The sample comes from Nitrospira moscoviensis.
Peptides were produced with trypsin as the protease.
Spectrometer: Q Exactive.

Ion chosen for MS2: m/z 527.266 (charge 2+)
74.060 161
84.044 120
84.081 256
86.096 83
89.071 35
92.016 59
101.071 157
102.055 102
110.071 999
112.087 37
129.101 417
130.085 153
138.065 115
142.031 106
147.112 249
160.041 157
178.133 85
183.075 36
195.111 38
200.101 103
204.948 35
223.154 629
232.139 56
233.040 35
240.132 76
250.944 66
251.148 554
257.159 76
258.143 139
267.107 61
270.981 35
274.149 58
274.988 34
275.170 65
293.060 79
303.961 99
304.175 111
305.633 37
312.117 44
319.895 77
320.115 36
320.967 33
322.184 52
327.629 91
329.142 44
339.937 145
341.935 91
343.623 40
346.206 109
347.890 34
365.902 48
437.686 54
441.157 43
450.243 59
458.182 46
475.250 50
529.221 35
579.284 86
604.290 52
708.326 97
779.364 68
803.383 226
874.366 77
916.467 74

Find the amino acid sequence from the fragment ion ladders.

The precursor ion at m/z 527.266 carries charge 2+, so its neutral mass is 1052.517 Da.

Starting from water plus a proton (19.018), the y series reads from the C-terminus:
y1 147.112: +128.094 = K
y2 275.170: +128.058 = Q
y3 346.206: +71.036 = A
y4 475.250: +129.044 = E
y5 604.290: +129.040 = E
y7 803.383: +199.093 = a gap that fits A + Q (order open)
y8 916.467: +113.084 = L/I
Step from the final y ion to the whole peptide (MH+): 137.06 = H

With a proton (1.007) as the starting point, the b ladder from the N-terminus reads:
b2 251.148: +250.141 = a gap that fits H + L/I (order open)
b3 322.184: +71.036 = A
b4 450.243: +128.059 = Q
b5 579.284: +129.041 = E
b6 708.326: +129.042 = E
b7 779.364: +71.038 = A
Gap from the last b ion to MH+ - H2O: 256.15 = a gap that fits K + Q (order open)

Record: peptide HLAQEEAQK, matched; mass 1052.525 Da, calculated. The masses do not tell L from I, so that choice is not read from the ladders.

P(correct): 99%
Fragment assignments: Imm-H at 110.071 | a2+ at 223.154 | b2+ at 251.148 | y1-H2O+ at 129.101 | Imm-K-NH3 at 84.081 | y1+ at 147.112 | y7+ at 803.383 | Imm-Q at 101.071 | y1-NH3+ at 130.085 | y2-NH3+ at 258.143 | Imm-E-H2O at 84.044 | b3-H2O+ at 304.175 | y3+ at 346.206 | AQ internal at 200.101 | Imm-E at 102.055 | b6+ at 708.326 | b5+ at 579.284 | Imm-L/I at 86.096 | y2-H2O+ at 257.159 | y8+ at 916.467 | b7+ at 779.364 | y2+ at 275.170 | b4+ at 450.243 | b3+ at 322.184 | y5+ at 604.290 | y4+ at 475.250 | AQEE internal at 458.182 | AQE internal at 329.142